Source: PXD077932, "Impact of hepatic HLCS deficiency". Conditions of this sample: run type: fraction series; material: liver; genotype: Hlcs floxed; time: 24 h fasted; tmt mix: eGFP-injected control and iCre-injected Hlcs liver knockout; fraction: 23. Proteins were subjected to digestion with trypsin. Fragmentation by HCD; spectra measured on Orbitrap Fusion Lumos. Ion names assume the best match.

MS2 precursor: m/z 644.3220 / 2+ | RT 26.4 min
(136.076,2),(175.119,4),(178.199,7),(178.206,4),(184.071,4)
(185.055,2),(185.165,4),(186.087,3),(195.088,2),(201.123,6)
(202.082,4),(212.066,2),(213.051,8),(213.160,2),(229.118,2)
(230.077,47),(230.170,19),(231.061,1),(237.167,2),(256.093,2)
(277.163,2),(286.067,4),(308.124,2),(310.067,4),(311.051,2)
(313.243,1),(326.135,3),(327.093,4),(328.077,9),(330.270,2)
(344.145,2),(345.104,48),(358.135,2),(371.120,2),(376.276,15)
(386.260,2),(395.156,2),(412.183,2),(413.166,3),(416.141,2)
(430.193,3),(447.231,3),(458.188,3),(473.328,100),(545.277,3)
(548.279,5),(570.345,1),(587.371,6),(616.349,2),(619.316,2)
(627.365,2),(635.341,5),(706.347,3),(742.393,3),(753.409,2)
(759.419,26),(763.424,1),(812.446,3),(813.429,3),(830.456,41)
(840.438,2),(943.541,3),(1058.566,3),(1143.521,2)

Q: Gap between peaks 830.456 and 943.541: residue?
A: The interval measures 113.085 and matches leucine or isoleucine (L/I), residue mass 113.084.

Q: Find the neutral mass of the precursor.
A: 1286.629 Da, found by subtracting 1.00728 from the m/z and multiplying the difference by 2.

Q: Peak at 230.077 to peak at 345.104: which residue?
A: The match is aspartate (D): gap 115.027, residue mass 115.027.

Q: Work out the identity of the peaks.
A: y1 +K(tmt) 376.276, y2 +P 473.328, y3 +N 587.371, y5 +DG 759.419, y6 +A 830.456, y7 +I 943.541, y8 +D 1058.566, b2 +ND 230.077, b3 +D 345.104, b4 +I 458.188, y3-NH3 570.345, y4-NH3 627.365, y5-NH3 742.393, y6-H2O 812.446, y6-NH3 813.429, b2-H2O 212.066, b2-NH3 213.051, b3-H2O 327.093, b3-NH3 328.077, a2 202.082, a4 430.193, DI-CO internal 201.123, DI internal 229.118, DD internal 231.061, DDI internal 344.145, ADGN internal 358.135, tag ion 230.170

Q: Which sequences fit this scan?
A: NDDIADGNPK(tmt) (high)